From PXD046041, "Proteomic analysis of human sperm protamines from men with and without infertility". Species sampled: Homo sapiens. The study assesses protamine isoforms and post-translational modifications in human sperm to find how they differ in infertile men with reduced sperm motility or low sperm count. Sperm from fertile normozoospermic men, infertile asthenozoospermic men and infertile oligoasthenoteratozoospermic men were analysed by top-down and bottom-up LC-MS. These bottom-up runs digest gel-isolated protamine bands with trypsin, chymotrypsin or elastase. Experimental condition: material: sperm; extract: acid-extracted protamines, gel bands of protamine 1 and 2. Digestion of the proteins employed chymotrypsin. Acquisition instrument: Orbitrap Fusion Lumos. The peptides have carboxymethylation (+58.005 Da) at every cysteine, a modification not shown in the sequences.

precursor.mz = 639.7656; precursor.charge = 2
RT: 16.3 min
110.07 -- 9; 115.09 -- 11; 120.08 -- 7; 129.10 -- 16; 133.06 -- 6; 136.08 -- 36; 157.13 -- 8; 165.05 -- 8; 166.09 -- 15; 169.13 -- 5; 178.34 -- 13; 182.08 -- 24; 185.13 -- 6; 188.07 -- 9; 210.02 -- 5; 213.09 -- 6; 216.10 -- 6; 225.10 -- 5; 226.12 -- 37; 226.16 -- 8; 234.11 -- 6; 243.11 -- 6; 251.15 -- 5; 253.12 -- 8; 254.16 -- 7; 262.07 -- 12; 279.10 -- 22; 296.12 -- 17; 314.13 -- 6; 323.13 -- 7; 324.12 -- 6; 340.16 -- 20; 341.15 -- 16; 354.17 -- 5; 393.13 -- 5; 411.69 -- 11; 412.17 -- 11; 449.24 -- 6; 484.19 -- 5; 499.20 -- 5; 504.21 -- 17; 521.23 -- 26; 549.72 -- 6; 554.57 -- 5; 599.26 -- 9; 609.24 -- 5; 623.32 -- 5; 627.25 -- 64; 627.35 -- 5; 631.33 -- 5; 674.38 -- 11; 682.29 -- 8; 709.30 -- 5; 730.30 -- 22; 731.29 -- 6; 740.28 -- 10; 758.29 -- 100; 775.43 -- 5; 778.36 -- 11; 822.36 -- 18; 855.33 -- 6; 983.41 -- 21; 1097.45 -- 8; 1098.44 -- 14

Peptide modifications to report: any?
Negative.

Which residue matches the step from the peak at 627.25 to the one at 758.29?
Spacing 131.04 -> methionine (M), residue mass 131.04.

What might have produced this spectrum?
CIHSGAMPQNY (confidence 0.99)

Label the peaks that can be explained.
imm H = 110.07; imm Y = 136.08; y1 = 182.08; internal SGA = 216.10; internal HS = 225.10; internal PQ = 226.12; internal QN = 243.11; internal IH = 251.15; y2-NH3 = 279.10; y2 = 296.12; b6 2+ = 314.13; internal PQN = 340.16; b3 = 412.17; b4 = 499.20; y4-NH3 = 504.21; y4 = 521.23; a6 = 599.26; b6-H2O = 609.24; b6 = 627.25; a7 = 730.30; b7-H2O = 740.28; b7 = 758.29; b9 = 983.41; b10 = 1097.45

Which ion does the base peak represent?
What appears at m/z 758.29 is b7, namely the first 7 residues (CIHSGAM), charge 1+.

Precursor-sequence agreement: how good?
Theoretical m/z = 639.7657, thus error = -0.2 ppm.

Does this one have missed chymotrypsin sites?
There are none.